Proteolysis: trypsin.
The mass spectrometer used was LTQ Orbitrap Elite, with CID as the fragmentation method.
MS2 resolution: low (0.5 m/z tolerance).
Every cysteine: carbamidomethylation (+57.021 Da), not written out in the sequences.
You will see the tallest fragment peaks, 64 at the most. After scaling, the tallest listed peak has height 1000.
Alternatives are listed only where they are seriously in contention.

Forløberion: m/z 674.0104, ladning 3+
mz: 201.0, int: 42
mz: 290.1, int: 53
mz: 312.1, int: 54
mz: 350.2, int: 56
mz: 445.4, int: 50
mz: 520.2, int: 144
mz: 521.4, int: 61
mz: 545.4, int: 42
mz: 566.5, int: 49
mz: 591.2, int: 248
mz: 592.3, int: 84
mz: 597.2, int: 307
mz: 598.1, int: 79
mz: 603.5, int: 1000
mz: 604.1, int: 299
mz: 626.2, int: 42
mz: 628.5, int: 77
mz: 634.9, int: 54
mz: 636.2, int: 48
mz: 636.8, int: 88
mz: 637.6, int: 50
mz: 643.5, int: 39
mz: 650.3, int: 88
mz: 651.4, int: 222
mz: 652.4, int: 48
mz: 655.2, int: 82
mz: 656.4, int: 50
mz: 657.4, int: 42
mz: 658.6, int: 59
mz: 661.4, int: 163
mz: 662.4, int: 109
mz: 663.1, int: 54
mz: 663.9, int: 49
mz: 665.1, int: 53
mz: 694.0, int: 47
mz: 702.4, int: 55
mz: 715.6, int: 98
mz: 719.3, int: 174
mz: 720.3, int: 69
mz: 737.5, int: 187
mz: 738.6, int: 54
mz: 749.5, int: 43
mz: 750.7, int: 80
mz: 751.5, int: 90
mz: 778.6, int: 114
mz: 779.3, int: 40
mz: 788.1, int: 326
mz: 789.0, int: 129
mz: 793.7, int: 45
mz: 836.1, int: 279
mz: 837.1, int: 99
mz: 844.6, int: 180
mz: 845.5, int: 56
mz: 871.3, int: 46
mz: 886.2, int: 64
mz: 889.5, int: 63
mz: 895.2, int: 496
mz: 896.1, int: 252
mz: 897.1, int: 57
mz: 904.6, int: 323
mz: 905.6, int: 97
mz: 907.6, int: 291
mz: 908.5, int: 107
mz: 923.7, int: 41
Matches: {"IVHDYKDIFK(+42.01)QATEDR": 0.99}
Mods: acetylation on K10; Monoisotopic mass: 2019.0062 Da; Precursor error: +1.6 ppm; Matched intensity: 37%; Cleavages seen: 8 of 15; Protein: Histone acetyltransferase p300 (EP300, Q09472); Protein positions: 1479-1494; Neutral mass: 2019.009 Da; Order taken from the database: I1-V2, Y5-F9, T13-E14, D15-R16
Explained peaks: y2 290.1, y4 520.2, y5 591.2, y6 719.3, y7 889.5, y12^2 778.6, y13^2 836.1, y14^2 904.6, y14^3 603.5, b3 350.2, b10^2 651.4, b11^2 715.6, y4+i 521.4, y5+i 592.3, y6+i 720.3